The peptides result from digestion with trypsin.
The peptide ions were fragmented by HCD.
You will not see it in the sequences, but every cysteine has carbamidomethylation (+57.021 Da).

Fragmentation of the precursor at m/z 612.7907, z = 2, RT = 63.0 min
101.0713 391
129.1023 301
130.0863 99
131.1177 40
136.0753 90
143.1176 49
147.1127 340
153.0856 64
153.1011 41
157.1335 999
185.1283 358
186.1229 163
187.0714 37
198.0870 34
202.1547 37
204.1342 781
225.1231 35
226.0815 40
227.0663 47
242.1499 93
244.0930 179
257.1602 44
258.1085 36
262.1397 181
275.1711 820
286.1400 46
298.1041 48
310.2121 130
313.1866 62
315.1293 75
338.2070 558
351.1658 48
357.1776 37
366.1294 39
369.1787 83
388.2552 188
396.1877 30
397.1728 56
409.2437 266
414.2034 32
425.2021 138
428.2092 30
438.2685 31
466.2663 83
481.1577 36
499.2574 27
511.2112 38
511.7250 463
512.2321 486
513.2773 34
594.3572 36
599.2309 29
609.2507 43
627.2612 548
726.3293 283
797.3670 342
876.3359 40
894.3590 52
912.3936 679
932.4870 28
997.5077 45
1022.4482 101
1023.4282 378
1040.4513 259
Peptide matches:
  ALQDAVDSYDK (confidence 0.99)
Modifications: none | Explained intensity: 63% | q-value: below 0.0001
Assigned peaks:
  157.13 a(2)
  912.39 y(8)
  627.26 y(5)
  512.23 y(4)
  511.73 y(9)-H2O++
  101.07 immonium Q
  1023.43 y(9)-NH3
  185.13 b(2)
  797.37 y(7)
  147.11 y(1)
  129.10 y(1)-H2O
  726.33 y(6)
  1040.45 y(9)
  262.14 y(2)
  244.09 internal QD
  425.20 y(3)
  1022.45 y(9)-H2O
  130.09 y(1)-NH3
  242.15 internal LQ
  136.08 immonium Y
  315.13 internal QDA
  313.19 b(3)
  286.14 internal DAV
  609.25 y(5)-H2O
  366.13 internal DSY
  357.18 internal LQD
  187.07 internal DA
  481.16 internal DSYD
  428.21 b(4)